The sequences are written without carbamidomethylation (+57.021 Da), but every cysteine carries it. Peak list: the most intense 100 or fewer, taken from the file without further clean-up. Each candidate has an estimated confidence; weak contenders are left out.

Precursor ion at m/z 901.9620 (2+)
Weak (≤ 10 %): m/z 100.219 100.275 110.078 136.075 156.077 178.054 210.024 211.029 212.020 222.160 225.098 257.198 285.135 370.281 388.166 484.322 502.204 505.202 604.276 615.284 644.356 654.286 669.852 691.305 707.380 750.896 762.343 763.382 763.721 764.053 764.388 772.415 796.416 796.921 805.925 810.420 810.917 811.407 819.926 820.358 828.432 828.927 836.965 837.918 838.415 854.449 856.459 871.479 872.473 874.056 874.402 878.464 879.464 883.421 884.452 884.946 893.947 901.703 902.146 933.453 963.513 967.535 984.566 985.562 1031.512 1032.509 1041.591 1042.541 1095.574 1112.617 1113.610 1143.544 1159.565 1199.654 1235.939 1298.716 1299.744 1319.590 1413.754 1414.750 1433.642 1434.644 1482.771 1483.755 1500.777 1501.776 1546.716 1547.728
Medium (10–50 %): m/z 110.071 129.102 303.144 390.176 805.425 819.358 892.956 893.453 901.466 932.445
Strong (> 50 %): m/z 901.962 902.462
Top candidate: KKLNCQVIGASVDSHF 99%
PTMs: only the fixed ones | Calculated mass: 1801.9145 Da | Precursor error: -2.8 ppm | Share of listed intensity explained: 76% | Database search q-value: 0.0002 | Protein match: Peroxiredoxin-1 (PRDX1, Q06830) | Order not fixed by the main ion series: H15-F16
Ion assignments: [(110.07, "immonium H"), (225.10, "int SH"), (257.20, "b2"), (285.14, "y2-18"), (303.14, "y2"), (370.28, "b3"), (388.17, "int LNC"), (390.18, "y3"), (484.32, "b4"), (502.20, "int NCQV"), (505.20, "y4"), (604.28, "y5"), (644.36, "b5"), (691.31, "y6"), (707.38, "b13(2+)"), (750.90, "b14(2+)"), (762.34, "y7"), (772.42, "b6"), (810.42, "b15-18(2+)"), (810.92, "b15-18(2+) M+1"), (819.36, "y8"), (820.36, "y8 M+1"), (837.92, "y15(2+)"), (838.42, "y15(2+) M+1"), (854.45, "b7-17"), (871.48, "b7"), (892.96, "prec-18(2+)"), (893.45, "prec-17(2+)"), (893.95, "prec-17(2+) M+1"), (901.96, "prec(2+)"), (902.46, "prec(2+) M+1"), (932.45, "y9"), (933.45, "y9 M+1"), (967.54, "b8-17"), (984.57, "b8"), (985.56, "b8 M+1"), (1031.51, "y10"), (1032.51, "y10 M+1"), (1041.59, "b9"), (1095.57, "b10-17"), (1112.62, "b10"), (1113.61, "b10 M+1"), (1159.57, "y11"), (1199.65, "b11"), (1298.72, "b12"), (1319.59, "y12"), (1413.75, "b13"), (1414.75, "b13 M+1"), (1433.64, "y13"), (1434.64, "y13 M+1"), (1482.77, "b14-18"), (1483.76, "b14-17"), (1500.78, "b14"), (1501.78, "b14 M+1"), (1546.72, "y14"), (1547.73, "y14 M+1")]

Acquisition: Species of origin: Homo sapiens. Experimental condition: material: prefrontal cortex, sarkosyl-insoluble filament extract; clinical group: FTLD-TDP type C; extract: sarkosyl-insoluble, chymotrypsin digest; fraction: 4. Digestion protease: chymotrypsin. Mass spectrometer Q Exactive Plus, fragmentation HCD.